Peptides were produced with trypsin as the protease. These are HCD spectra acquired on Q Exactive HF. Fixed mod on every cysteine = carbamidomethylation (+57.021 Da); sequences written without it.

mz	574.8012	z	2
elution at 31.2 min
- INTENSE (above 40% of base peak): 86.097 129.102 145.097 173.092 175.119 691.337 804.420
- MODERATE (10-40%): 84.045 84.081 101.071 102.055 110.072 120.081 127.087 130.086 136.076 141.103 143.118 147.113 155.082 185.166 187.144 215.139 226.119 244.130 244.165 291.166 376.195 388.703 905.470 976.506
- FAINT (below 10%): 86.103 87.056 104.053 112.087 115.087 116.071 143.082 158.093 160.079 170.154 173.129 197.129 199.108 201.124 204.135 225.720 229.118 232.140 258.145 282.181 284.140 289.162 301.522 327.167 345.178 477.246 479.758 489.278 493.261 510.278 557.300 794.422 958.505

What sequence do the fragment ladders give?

A neutral mass of 1147.588 Da follows from the precursor at m/z 574.8012 with charge 2+.

y-ion series, C-terminus onward, starting at 19.018 (water plus a proton):
y1 175.119: +156.101 = R
y2 232.140: +57.021 = G
y3 289.162: +57.022 = G
y4 376.195: +87.033 = S
y5 489.278: +113.083 = L/I
y7 691.337: +202.059 = a mass that would fit A + M, or D + S
y8 804.420: +113.083 = L/I
y9 905.470: +101.050 = T
y10 976.506: +71.036 = A
Interval from the last y ion to the full peptide (MH+): 172.09 = a mass that would fit A + T

Take a proton (1.007) as the start and read the b series from the N-terminus:
b2 173.092: +172.085 = a mass that would fit A + T
b3 244.130: +71.038 = A
b4 345.178: +101.048 = T

Sequence with mass gaps: [172.085 Da]ATL[202.059 Da]LSGGR. L stands for leucine or isoleucine, which have the same mass.

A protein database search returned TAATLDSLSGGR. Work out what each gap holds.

- TA: calculated 172.085, observed 172.085
- DS: calculated 202.059, observed 202.059
Peptide mass: 1147.583 Da (calculated).

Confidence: 0.99
Ion assignments: 173.092: b2, 145.097: a2, 86.097: imm(L/I), 691.337: y7, 175.119: y1, 804.420: y8, 976.506: y10, 905.470: y9, 244.130: b3, 376.195: y4, 187.144: int TL-CO, 226.119: b3-H2O, 215.139: int TL, 155.082: b2-H2O, 327.167: b4-H2O, 173.129: int SL-CO, 489.278: y5, 158.093: y1-NH3, 201.124: int SL, 289.162: y3, 345.178: b4, 197.129: int TL-H2O, 112.087: imm(R-NH3), 115.087: int AA-CO, 958.505: y10-H2O, 232.140: y2, 143.082: int AA, 229.118: int LD, 258.145: int LSG